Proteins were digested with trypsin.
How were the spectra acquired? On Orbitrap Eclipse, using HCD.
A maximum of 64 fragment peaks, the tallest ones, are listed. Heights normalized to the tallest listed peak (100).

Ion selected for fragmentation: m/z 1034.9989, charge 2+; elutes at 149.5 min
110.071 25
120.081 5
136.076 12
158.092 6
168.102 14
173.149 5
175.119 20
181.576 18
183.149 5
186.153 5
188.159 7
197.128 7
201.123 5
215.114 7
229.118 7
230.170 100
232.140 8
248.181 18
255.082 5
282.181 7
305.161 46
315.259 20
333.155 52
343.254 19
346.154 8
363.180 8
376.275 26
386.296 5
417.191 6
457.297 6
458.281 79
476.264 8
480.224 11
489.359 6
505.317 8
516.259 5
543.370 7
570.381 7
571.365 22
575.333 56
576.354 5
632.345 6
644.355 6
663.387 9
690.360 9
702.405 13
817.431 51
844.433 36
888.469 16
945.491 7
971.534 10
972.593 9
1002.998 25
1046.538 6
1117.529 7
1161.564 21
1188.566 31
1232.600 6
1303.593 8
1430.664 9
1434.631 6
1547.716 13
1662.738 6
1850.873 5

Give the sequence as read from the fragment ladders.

Precursor: m/z 1034.9989; charge: 2+; neutral mass: 2067.983 Da.

Stepping through the y ions from the C-terminus, beginning from water plus a proton (19.018):
y1 175.119: +156.101 = R
y2 232.140: +57.021 = G
y3 363.180: +131.040 = M
y4 476.264: +113.084 = L/I
y5 575.333: +99.069 = V
y6 690.360: +115.027 = D
Remainder from the last y ion to MH+: 1378.63 = a gap, not read here

Here is the b series, read from the N-terminus and starting from a proton (1.007):
b1 343.254: +342.247 = L/I with the terminal +229.16
b2 458.281: +115.027 = D
b3 571.365: +113.084 = L/I
b4 702.405: +131.040 = M
b5 817.431: +115.026 = D
b6 888.469: +71.038 = A
b7 945.491: +57.022 = G
b8 1046.538: +101.047 = T
b9 1161.564: +115.026 = D
b10 1232.600: +71.036 = A

Across the two ladders, b 1232.600 to the complement of y 690.360: 147.04 = M(+15.99)

The peptide in the match is [+229.1629]-LDLMDAGTDAM[+15.9949]DVLMGR, at 2067.984 Da by calculation. Telling L from I takes more than these masses.

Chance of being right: 99%
Peak assignments: 158.092 is y1-NH3 | 175.119 is y1 | 215.114 is y2-NH3 | 230.170 is tag ion | 232.140 is y2 | 315.259 is a1 | 343.254 is b1 | 346.154 is y3-NH3 | 363.180 is y3 | 458.281 is b2 | 476.264 is y4 | 543.370 is a3 | 571.365 is b3 | 575.333 is y5 | 690.360 is y6 | 702.405 is b4 | 817.431 is b5 | 844.433 is y8-CH4SO | 888.469 is b6 | 945.491 is b7 | 1002.998 is p-CH4SO 2+ | 1046.538 is b8 | 1117.529 is y11-CH4SO | 1161.564 is b9 | 1188.566 is y12-CH4SO | 1232.600 is b10 | 1303.593 is y13-CH4SO | 1430.664 is b12-CH4SO | 1434.631 is y14-CH4SO | 1547.716 is y15-CH4SO | 1662.738 is y16-CH4SO